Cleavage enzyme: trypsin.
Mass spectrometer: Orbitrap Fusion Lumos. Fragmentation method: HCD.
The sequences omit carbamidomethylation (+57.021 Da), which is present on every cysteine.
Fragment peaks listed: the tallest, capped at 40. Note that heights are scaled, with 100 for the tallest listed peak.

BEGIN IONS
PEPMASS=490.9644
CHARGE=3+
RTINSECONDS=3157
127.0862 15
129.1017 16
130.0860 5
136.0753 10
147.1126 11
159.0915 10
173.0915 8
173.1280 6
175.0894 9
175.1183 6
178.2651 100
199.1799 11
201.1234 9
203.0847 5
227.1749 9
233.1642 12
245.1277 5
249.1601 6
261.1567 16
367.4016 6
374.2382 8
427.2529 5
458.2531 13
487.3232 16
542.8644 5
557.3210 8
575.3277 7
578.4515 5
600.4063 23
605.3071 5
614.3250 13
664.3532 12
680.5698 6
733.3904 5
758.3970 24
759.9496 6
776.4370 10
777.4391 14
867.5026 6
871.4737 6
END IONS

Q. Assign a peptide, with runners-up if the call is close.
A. RAVMVSNILLINK, probability 99%

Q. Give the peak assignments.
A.
147.1126: y(1) +K
261.1567: y(2) +N
374.2382: y(3) +I
487.3232: y(4) +L
600.4063: y(5) +L
458.2531: b(4)
557.3210: b(5) +V
758.3970: b(7) +SN
871.4737: b(8) +I
129.1017: y(1)-H2O
130.0860: y(1)-NH3

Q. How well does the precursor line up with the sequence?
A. m/z (calc) = 490.9657; error = -2.6 ppm.

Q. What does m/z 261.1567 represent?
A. m/z 261.1567 is labelled y(2), which refers to the last 2 residues (NK), charge 1+.

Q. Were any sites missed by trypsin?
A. Missed after R1; count 1.

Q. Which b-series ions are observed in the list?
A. b4, b5, b7 and b8.